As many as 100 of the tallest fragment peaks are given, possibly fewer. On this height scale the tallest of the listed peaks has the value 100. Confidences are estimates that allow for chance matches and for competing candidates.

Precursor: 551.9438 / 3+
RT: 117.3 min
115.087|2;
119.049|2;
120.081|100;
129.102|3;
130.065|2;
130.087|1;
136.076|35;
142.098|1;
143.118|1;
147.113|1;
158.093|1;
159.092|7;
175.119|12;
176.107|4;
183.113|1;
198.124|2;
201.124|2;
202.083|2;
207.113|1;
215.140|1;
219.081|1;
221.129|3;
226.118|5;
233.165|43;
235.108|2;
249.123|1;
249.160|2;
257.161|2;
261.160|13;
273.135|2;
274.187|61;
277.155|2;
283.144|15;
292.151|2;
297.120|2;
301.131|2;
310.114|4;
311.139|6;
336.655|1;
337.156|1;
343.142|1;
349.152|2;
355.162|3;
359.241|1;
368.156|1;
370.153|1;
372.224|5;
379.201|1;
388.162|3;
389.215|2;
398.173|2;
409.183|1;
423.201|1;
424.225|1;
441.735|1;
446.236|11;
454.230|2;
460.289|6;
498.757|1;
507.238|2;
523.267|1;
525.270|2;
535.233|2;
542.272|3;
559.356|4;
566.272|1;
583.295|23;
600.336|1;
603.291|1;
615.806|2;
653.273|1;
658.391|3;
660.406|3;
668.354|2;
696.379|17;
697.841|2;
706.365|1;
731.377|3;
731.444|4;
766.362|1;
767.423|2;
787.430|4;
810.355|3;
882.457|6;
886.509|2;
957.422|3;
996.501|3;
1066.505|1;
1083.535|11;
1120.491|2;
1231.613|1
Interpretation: FLYFSNWLHGDVR
ID confidence: 99%
Modifications: none
Calculated mass: 1652.8100 Da
Precursor error: -0.2 ppm
Matched intensity: 79%
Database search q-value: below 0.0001
Protein: Methanethiol oxidase (selenbp1, A0A8C4DN00)
Location: 337-349
Interpreted peaks:
  175.119 y1
  274.187 y2
  389.215 y3
  446.236 y4
  583.295 y5
  292.151 y5(2+)
  696.379 y6
  882.457 y7
  441.735 y7(2+)
  996.501 y8
  498.757 y8(2+)
  1083.535 y9
  542.272 y9(2+)
  615.806 y10(2+)
  261.160 b2
  424.225 b3
  158.093 y1-NH3
  257.161 y2-NH3
  566.272 y5-NH3
  283.144 y5-H2O(2+)
  1066.505 y9-NH3
  233.165 a2
  202.083 int(SN)
  207.113 int(FS-CO)
  235.108 int(FS)
  249.160 int(LY-CO)
  273.135 int(NW-CO)
  277.155 int(LY)
  301.131 int(NW)
  310.114 int(HGD)
  311.139 int(YF)
  349.152 int(FSN)
  370.153 int(SNW-H2O)
  388.162 int(SNW)
  398.173 int(YFS)
  409.183 int(HGDV)
  423.201 int(LHGD)
  535.233 int(FSNW)
  120.081 F immonium
  136.076 Y immonium
  159.092 W immonium

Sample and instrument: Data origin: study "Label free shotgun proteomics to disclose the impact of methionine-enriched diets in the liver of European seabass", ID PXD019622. Derived from Dicentrarchus labrax. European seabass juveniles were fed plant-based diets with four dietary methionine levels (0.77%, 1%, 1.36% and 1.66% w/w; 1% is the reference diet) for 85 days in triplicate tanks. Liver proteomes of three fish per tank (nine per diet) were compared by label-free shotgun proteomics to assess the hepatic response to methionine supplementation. Conditions of this sample: material: liver; time: 85 days of feeding. Protein cleavage by trypsin. Acquisition instrument: Q Exactive.